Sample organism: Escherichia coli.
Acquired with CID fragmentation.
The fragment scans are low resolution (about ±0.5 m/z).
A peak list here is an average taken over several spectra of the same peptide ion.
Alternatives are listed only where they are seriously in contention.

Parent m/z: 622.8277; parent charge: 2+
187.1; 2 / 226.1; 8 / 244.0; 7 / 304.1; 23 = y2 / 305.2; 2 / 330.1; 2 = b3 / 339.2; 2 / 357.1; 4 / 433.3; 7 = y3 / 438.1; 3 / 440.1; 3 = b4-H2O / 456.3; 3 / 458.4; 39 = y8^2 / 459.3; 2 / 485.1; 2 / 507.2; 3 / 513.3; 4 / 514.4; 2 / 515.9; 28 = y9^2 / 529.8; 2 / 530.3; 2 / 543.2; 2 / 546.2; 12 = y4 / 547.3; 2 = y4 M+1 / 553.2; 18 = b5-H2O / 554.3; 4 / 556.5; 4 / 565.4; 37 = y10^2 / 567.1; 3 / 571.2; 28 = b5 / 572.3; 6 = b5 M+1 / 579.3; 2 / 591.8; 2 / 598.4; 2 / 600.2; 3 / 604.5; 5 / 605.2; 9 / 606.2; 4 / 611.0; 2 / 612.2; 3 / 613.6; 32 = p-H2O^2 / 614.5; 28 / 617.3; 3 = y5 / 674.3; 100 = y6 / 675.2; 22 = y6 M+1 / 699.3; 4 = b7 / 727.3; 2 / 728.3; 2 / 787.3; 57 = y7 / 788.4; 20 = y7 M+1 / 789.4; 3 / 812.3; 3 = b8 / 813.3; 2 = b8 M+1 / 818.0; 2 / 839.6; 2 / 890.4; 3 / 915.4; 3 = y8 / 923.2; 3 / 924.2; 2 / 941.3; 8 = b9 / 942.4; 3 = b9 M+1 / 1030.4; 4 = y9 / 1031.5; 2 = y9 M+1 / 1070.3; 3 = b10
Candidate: DVDKLGALEER
Match probability: 0.99
Could also be: -
Modified residues: none; Elemental formula: C52H89N15O20; Monoisotopic mass: 1243.6408 Da; Share of listed intensity explained: 78%; Bond coverage: 10 of 10; Source protein: Serine--tRNA ligase (serS, P0A8L1); Location: 26-36; Order not shown by the fragments: none